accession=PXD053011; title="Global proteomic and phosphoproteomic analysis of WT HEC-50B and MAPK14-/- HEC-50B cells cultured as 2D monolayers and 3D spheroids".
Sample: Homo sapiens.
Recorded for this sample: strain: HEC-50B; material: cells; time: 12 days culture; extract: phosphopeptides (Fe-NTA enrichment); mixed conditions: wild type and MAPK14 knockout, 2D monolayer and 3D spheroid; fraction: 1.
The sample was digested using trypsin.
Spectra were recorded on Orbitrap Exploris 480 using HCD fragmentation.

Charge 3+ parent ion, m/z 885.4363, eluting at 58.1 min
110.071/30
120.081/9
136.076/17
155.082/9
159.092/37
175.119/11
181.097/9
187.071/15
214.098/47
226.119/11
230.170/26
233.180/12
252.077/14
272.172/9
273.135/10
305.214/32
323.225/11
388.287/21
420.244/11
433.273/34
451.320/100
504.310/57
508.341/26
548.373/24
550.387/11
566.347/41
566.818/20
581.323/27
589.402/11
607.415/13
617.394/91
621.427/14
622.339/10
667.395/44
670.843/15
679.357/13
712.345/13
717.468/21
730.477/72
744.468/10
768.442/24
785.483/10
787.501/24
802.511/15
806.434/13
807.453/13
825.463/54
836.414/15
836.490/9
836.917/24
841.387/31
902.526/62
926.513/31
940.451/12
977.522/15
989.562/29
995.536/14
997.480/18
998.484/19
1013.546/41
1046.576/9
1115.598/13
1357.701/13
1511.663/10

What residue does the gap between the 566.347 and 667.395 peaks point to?
gap=101.048; residue=threonine (T); residue mass=101.048

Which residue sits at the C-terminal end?
Lysine, i.e. K.

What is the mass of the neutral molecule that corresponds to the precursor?
Evaluating 3 × (m/z − 1.00728) gives 2653.287 Da.

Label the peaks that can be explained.
y1 +K[TMTpro] (451.320), y2 +D (566.347), y3 +T (667.395), y4 +T (768.442), y5 +G (825.463), y6 +T (926.513), y7 +S (1013.546), b1 +[TMTpro]-Q (433.273), b2 +A (504.310), b3 +L (617.394), b4 +L (730.477), b5 +G (787.501), b6 +D (902.526), b7 +S (989.562), b8 +G (1046.576), y5-H2O (807.453), y7-H2O (995.536), b9-H3PO4 (1115.598), b11-H3PO4 (1357.701), a3 (589.402), W immonium (159.092), tag ion (305.214)

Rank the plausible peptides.
* [TMTpro]-QALLGDSGS[Phospho]QNWSTGTTDK[TMTpro] (0.98)

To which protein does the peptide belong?
Syntaxin-6 (STX6, O43752), residues 121 to 139.

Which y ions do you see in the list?
y1, y2, y3, y4, y5, y6 and y7.

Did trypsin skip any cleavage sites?
It has none.